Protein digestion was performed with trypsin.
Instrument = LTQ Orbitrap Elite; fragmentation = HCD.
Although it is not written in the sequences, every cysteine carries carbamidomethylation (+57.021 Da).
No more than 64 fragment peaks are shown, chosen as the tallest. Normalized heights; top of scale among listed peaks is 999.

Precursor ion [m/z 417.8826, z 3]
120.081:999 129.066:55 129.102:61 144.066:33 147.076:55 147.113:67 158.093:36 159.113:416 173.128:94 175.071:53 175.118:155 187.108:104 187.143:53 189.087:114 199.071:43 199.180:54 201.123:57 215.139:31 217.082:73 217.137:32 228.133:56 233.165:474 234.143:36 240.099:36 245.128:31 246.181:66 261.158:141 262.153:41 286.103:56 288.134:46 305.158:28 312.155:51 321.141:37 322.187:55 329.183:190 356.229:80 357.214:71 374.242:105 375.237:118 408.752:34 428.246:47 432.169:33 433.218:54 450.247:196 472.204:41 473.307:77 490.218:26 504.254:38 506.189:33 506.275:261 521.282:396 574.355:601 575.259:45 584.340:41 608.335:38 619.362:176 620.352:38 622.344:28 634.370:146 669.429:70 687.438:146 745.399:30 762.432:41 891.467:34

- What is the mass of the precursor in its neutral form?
  Evaluating 3 × (m/z − 1.00728) gives 1250.626 Da.

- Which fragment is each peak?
  * 175.118 = y1 +R
* 322.187 = y2 +F
* 450.247 = y3 +Q
* 521.282 = y4 +A
* 634.370 = y5 +L
* 762.432 = y6 +Q
* 891.467 = y7 +E
* 187.108 = b2 +SV
* 490.218 = b5 +SSE
* 158.093 = y1-NH3
* 305.158 = y2-NH3
* 433.218 = y3-NH3
* 504.254 = y4-NH3
* 745.399 = y6-NH3
* 472.204 = b5-H2O
* 159.113 = a2
* 147.076 = internal SS-CO
* 175.071 = internal SS
* 189.087 = internal SE-CO
* 199.071 = internal SE-H2O
* 217.082 = internal SE
* 432.169 = internal SSEQ
* 120.081 = Imm-F

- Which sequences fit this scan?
  SVSSEQLAQFR [0.99]

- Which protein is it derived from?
  Carbonic anhydrase 1 (CA1, P00915), residues 218 to 228.